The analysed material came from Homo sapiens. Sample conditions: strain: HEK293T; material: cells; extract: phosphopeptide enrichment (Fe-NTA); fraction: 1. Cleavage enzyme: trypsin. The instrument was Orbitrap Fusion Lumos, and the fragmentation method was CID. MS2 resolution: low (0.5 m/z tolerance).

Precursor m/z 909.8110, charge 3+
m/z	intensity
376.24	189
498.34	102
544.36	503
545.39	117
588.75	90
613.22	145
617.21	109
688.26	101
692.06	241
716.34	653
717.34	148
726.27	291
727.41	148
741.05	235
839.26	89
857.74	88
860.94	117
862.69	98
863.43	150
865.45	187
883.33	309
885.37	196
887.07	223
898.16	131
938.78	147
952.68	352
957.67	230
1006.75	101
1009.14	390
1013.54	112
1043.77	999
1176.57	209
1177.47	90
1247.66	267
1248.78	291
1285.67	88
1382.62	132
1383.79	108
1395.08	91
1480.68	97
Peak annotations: 376.24 (y1) | 544.36 (y3) | 1480.68 (y11) | 741.05 (y11++) | 857.74 (y13++) | 1006.75 (y16++) | 617.21 (b5) | 1013.54 (b9) | 588.75 (b10++) | 1247.66 (b11) | 952.68 (b17++) | 1009.14 (b18++) | 863.43 (y6-H3PO4) | 1285.67 (y10-H3PO4) | 692.06 (y11-H3PO4++) | 865.45 (y14-H3PO4++) | 1043.77 (b19-H3PO4++) | 716.34 (b6 or b13++) | 1176.57 (b10 or b21++) | 545.39 (y3 isotope)
Peptide: (tmt)-AATSGVPSIYAPSTYAHLS(ph)PAK(tmt) 99%
Calculated monoisotopic mass: 2726.4086 Da
Mass error: +0.9 ppm
Matched intensity: 62%
Cleavages seen: 9 of 21
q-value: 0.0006
Species: Homo sapiens
Neutral mass: 2726.411 Da